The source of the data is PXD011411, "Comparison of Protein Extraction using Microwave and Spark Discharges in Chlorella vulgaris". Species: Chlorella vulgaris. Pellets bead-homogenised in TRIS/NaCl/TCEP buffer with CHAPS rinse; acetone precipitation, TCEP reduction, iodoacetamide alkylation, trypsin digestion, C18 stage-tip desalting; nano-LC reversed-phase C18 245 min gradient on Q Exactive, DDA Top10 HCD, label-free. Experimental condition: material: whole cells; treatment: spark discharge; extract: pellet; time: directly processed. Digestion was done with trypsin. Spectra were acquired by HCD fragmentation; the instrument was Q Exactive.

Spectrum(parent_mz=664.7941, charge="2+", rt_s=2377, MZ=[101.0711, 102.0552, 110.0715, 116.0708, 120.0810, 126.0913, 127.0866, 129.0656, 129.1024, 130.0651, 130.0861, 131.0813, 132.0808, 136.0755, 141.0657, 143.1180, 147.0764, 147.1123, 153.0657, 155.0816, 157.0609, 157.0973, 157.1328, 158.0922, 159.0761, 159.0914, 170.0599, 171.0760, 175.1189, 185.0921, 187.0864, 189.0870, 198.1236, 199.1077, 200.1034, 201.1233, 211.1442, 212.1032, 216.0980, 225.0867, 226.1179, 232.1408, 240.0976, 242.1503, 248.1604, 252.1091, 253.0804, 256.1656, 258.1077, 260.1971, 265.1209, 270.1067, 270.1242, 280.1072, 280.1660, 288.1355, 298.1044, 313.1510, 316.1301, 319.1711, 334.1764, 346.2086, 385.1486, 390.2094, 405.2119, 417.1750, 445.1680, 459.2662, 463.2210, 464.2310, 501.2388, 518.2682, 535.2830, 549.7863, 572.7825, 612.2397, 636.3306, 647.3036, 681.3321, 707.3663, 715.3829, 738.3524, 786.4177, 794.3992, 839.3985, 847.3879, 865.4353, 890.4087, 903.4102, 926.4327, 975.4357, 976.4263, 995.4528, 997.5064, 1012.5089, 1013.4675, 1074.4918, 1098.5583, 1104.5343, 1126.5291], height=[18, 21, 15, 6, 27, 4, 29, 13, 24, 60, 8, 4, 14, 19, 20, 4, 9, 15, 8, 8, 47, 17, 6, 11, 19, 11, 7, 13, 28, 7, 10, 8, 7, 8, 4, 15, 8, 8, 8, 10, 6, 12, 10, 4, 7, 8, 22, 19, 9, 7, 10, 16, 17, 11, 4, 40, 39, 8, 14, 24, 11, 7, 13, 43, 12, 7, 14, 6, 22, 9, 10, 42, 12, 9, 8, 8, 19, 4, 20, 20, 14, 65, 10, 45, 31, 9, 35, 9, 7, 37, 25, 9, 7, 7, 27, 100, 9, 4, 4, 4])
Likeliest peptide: EWSSTGYQASGR - 0.99
Modifications: none | Mass error: -4.2 ppm | Backbone bonds with an ion: 10 of 11 | Observed mass: 1327.574 Da | Order not shown by the fragments: E1-W2
Peak identities:
175.12: y1
232.14: y2
319.17: y3
390.21: y4
518.27: y5
681.33: y6
738.35: y7
839.40: y8
926.43: y9
1013.47: y10
316.13: b2
158.09: y1-NH3
501.24: y5-NH3
995.45: y10-H2O
385.15: b3-H2O
102.06: a1
288.14: a2
216.10: ASG internal
101.07: Imm-Q
136.08: Imm-Y
159.09: Imm-W
Probable second peptide in the scan: DLPSQAGQAGVQR/2 at m/z 663.84, with y4 459.27, y7 715.38, y8 786.42, y11 1098.56